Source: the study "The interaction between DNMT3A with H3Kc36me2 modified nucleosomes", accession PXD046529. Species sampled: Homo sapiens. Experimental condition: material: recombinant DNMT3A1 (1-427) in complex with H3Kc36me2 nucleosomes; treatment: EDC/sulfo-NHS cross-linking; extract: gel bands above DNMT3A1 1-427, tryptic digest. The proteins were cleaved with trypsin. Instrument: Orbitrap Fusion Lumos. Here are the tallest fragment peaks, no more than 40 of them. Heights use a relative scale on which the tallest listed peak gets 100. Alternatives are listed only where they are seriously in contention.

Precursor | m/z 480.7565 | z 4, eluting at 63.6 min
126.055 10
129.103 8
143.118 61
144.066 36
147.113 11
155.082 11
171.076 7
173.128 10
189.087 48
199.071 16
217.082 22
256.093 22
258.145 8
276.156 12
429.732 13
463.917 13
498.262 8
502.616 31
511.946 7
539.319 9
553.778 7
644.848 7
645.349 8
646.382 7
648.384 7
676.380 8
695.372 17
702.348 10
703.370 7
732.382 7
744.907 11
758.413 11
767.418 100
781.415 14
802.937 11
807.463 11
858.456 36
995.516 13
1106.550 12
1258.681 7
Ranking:
1. DTGIKVTVE[-18.0106]HPDKLEEK 80%
2. DTGIKVT[-18.0106]VEHPDKLEEK 10%
These differ only in where the modification sits.
From protein: Maltose/maltodextrin-binding periplasmic protein (malE, P0AEX9)
Location: 56-72
Precursor neutral mass: 1918.997 Da
Ion assignments, taking the likeliest candidate:
  129.103 y1-H2O+
  147.113 y1+
  189.087 a2+
  199.071 b2-H2O+
  217.082 b2+
  256.093 b3-H2O+
  258.145 b5++
  276.156 y2+
  429.732 y7++
  498.262 y8++
  511.946 y13+++
  553.778 y9++
  646.382 y5+
  703.370 y12++
  758.413 b14++
  767.418 y13++
  858.456 y7+
  995.516 y8+
  1106.550 y9+